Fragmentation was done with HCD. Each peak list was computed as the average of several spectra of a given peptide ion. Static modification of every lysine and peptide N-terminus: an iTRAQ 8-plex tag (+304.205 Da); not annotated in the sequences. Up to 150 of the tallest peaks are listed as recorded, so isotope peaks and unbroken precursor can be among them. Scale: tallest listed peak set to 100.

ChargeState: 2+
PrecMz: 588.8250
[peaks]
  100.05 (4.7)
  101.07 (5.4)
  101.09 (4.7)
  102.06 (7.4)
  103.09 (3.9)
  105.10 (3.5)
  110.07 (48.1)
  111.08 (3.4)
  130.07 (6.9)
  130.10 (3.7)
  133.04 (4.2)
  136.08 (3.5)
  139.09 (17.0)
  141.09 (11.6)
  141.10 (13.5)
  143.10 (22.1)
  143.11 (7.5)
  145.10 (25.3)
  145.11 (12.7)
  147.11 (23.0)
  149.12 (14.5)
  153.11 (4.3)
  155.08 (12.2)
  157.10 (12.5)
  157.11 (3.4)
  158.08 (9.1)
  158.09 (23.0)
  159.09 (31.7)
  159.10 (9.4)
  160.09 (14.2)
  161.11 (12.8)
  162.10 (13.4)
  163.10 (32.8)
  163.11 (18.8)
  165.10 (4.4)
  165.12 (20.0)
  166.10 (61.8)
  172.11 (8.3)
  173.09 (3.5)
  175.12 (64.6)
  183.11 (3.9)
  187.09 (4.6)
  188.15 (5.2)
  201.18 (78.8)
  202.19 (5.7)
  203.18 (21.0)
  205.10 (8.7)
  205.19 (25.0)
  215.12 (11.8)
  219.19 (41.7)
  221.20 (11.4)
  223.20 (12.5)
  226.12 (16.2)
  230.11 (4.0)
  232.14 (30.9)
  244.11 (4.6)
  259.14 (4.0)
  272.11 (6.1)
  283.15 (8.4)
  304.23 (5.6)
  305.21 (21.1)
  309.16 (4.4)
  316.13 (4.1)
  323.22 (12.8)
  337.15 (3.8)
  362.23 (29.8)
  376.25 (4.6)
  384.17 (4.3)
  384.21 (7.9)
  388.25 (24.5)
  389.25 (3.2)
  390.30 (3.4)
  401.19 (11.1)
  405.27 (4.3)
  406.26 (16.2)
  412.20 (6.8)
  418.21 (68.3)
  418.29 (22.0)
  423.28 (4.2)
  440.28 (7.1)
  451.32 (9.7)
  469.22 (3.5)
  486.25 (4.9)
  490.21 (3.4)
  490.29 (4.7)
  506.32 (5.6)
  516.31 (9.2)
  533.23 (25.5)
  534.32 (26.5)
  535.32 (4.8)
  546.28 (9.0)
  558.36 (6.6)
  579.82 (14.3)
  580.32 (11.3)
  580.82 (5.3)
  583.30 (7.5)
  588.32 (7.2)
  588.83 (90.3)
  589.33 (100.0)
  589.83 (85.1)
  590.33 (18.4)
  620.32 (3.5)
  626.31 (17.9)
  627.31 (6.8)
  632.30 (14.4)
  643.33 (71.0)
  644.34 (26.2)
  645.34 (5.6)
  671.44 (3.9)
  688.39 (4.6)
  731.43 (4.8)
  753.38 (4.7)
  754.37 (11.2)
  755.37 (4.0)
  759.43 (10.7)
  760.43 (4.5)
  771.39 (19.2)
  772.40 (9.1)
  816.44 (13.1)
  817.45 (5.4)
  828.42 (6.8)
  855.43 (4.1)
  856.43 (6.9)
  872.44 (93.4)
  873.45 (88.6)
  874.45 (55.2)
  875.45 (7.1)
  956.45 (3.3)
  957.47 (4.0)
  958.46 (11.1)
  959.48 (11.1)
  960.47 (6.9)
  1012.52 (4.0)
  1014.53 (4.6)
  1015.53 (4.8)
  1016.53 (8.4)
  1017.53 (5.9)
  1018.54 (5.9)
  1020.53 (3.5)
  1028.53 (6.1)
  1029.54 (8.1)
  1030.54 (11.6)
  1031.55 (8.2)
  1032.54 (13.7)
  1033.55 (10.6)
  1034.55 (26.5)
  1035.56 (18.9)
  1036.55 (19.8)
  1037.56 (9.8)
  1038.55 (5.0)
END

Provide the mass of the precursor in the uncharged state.
The m/z less the proton mass (1.00728), all multiplied by 2, is 1175.635 Da.

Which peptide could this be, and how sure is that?
TQPGAWGR 99%

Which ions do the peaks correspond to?
101.07 (imm(Q)) | 157.11 (y1-H2O) | 158.09 (y1-NH3) | 159.09 (imm(W)) | 175.12 (y1) | 215.12 (y2-NH3) | 226.12 (internal PGA) | 232.14 (y2) | 305.21 (cleaved tag) | 401.19 (y3-NH3) | 406.26 (b1) | 412.20 (internal PGAW) | 418.21 (y3) | 469.22 (internal PGAWG) | 506.32 (a2) | 516.31 (b2-H2O) | 534.32 (b2) | 535.32 (b2 isotope) | 546.28 (y5) | 579.82 (prec-H2O++) | 580.32 (prec-H2O++ isotope) | 580.82 (prec-H2O++ 2nd isotope) | 588.83 (prec++) | 589.33 (prec++ isotope) | 589.83 (prec++ 2nd isotope) | 590.33 (prec++ 3rd isotope) | 626.31 (y6-NH3) | 627.31 (y6-NH3 isotope) | 643.33 (y6) | 644.34 (y6 isotope) | 645.34 (y6 2nd isotope) | 688.39 (b4) | 731.43 (a5) | 754.37 (y7-NH3) | 755.37 (y7-NH3 isotope) | 759.43 (b5) | 760.43 (b5 isotope) | 771.39 (y7) | 772.40 (y7 isotope)

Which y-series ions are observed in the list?
y1, y2, y3, y5, y6 and y7.

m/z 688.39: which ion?
m/z 688.39 represents b4, namely the first 4 residues (TQPG), charge 1+.

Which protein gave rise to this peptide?
UTP--glucose-1-phosphate uridylyltransferase (galF, P0AAB6), residues 228 to 235.